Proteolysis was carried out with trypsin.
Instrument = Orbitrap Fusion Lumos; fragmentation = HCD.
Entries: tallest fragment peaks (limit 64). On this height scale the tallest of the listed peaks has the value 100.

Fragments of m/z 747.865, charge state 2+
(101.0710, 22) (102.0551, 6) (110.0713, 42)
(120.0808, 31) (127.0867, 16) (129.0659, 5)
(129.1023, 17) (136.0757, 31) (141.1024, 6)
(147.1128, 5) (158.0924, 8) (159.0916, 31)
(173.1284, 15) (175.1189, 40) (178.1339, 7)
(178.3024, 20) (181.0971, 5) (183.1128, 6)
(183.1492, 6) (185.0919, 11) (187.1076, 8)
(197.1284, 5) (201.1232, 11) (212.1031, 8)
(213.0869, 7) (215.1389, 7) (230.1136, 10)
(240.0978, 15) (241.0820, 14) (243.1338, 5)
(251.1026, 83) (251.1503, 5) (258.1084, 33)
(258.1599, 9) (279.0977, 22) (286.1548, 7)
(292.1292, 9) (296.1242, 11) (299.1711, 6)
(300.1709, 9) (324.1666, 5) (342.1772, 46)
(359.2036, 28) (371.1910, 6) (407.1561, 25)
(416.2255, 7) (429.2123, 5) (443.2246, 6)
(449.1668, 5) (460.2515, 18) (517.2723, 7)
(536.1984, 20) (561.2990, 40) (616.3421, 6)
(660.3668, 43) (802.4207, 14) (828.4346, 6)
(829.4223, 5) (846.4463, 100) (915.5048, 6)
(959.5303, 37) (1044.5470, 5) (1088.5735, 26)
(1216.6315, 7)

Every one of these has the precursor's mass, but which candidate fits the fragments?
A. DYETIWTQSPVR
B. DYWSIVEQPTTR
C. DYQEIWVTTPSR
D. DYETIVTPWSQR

C

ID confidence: high
Fragment ions:
101.0710  Imm-Q
102.0551  Imm-E
136.0757  Imm-Y
158.0924  y1-17
159.0916  Imm-W
173.1284  internal VT-28
175.1189  y1
183.1128  internal VT-18
185.0919  internal PS
201.1232  internal VT
215.1389  internal EI-28
230.1136  internal QE-28
240.0978  internal QE-18
243.1338  internal EI
251.1026  a2
258.1084  internal QE
258.1599  internal WV-28
279.0977  b2
286.1548  internal WV
292.1292  internal YQ
300.1709  internal IW
342.1772  y3-17
359.2036  y3
371.1910  internal QEI
407.1561  b3
429.2123  internal EIW
443.2246  y4-17
460.2515  y4
536.1984  b4
561.2990  y5
660.3668  y6
828.4346  y7-18
829.4223  y7-17
846.4463  y7
959.5303  y8
1088.5735  y9
1216.6315  y10